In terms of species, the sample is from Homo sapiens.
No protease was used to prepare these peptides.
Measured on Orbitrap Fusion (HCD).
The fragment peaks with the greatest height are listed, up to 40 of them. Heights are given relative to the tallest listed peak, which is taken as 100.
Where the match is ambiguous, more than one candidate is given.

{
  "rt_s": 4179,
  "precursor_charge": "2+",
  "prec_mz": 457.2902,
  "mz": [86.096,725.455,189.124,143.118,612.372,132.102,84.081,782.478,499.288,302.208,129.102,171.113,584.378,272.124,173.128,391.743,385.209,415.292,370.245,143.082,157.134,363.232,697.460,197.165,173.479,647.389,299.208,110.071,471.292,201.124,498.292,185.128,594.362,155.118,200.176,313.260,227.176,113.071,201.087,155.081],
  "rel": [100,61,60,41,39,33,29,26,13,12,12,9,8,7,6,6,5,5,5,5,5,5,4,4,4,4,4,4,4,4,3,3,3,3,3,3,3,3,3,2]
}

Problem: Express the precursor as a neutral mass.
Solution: The neutral mass is 912.566 Da, from (m/z − 1.00728) × 2.

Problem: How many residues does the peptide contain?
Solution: Residue count: 9.

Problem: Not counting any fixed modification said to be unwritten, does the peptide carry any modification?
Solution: No, none to report.

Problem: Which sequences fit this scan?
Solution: KVAAEILGI
Match confidence: almost certain

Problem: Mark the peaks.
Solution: Imm-K-NH3 = 84.081, Imm-L/I = 86.096, y_1 = 132.102, int AA = 143.082, y_2-H2O = 171.113, y_2 = 189.124, a_2 = 200.176, int AE = 201.087, int IL = 227.176, int AAE = 272.124, b_3 = 299.208, y_3 = 302.208, b_7^2+ = 363.232, b_4 = 370.245, int AAEI = 385.209, b_8^2+ = 391.743, y_4 = 415.292, a_5 = 471.292, b_5 = 499.288, a_6 = 584.378, b_6-H2O = 594.362, b_6 = 612.372, a_7 = 697.460, b_7 = 725.455, b_8 = 782.478

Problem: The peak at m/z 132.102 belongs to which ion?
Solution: Identity of m/z 132.102: y_1 - the last residue (I), charge 1+.

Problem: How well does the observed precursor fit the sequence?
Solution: We calculate m/z 457.2895, so the error is +1.6 ppm.

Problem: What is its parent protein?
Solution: Ras-related protein Rab-28 (RAB28, P51157), residues 172 to 180.

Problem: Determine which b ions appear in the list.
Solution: b3, b4, b5, b6, b7 and b8.